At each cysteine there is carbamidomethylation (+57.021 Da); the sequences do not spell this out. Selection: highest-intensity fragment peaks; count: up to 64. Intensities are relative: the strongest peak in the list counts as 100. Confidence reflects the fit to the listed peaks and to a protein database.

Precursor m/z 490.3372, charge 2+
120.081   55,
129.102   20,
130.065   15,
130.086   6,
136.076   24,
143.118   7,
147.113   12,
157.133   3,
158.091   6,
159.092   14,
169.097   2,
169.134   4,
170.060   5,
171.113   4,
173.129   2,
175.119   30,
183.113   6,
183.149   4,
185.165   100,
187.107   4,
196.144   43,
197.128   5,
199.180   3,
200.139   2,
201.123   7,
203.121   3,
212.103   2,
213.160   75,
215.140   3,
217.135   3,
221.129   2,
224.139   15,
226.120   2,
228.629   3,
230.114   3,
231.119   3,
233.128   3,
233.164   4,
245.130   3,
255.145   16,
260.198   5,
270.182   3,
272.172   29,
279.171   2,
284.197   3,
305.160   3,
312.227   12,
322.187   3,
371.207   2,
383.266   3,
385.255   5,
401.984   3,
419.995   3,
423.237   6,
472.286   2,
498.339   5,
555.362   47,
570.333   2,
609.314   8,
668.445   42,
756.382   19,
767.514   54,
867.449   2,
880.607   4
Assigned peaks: 175.119: y(1) +R, 272.172: y(2) +P, 385.255: y(3) +L, 498.339: y(4) +L, 555.362: y(5) +G, 668.445: y(6) +L, 767.514: y(7) +V, 213.160: b(2) +VI, 312.227: b(3) +V, 158.091: y(1)-NH3, 255.145: y(2)-NH3, 185.165: a(2), 143.118: internal LG-CO, 171.113: internal LG, 270.182: internal VLG, 284.197: internal LGL, 383.266: internal IVLG
Peptide: VIVLGLLPR, 99%
PTMs: none; Chemical formula: C47H86N12O10; Theoretical neutral mass: 978.6590 Da; Error: +0.9 ppm; Cleavages seen: 7 of 8; Species: Gallus gallus; Order taken from the database: V1-I2

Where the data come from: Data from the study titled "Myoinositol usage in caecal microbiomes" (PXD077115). The sample originates from Gallus gallus. Digestion was done with trypsin. Fragmentation: HCD; instrument: Q Exactive HF.